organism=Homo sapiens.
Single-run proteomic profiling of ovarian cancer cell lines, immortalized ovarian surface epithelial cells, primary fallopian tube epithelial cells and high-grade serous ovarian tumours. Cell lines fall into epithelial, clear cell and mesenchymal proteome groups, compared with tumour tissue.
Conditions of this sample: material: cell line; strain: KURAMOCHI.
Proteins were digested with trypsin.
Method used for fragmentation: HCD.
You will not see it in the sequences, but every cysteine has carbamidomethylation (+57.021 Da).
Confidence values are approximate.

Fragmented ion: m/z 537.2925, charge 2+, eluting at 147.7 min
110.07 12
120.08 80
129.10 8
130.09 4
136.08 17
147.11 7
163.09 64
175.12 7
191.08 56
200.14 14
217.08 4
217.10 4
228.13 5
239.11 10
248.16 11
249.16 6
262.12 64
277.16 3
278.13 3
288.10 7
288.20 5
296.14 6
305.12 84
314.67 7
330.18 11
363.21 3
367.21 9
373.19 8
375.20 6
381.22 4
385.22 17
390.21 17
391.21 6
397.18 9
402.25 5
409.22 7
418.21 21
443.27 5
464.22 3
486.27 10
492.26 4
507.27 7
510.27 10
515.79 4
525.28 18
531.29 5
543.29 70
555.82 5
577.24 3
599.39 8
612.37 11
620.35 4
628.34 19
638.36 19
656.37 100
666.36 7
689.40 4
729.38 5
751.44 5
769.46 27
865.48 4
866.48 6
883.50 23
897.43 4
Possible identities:
1) [Carbamyl]-FNILGTHTK	99%
Matched intensity: 74% | Protein's organism: Homo sapiens | Residues the ladder does not order: none
Marked peaks: 147.11 is y1, 248.16 is y2, 385.22 is y3, 486.27 is y4, 543.29 is y5, 656.37 is y6, 769.46 is y7, 883.50 is y8, 191.08 is b1, 305.12 is b2, 418.21 is b3, 531.29 is b4, 129.10 is y1-18, 130.09 is y1-17, 367.21 is y3-18, 525.28 is y5-18, 638.36 is y6-18, 751.44 is y7-18, 865.48 is y8-18, 866.48 is y8-17, 288.10 is b2-17, 163.09 is a1, 390.21 is a3, 200.14 is int(NI-28), 228.13 is int(NI), 239.11 is int(TH), 278.13 is int(GTH-18), 296.14 is int(GTH), 397.18 is int(GTHT), 409.22 is int(LGTH), 110.07 is H immonium, 120.08 is F immonium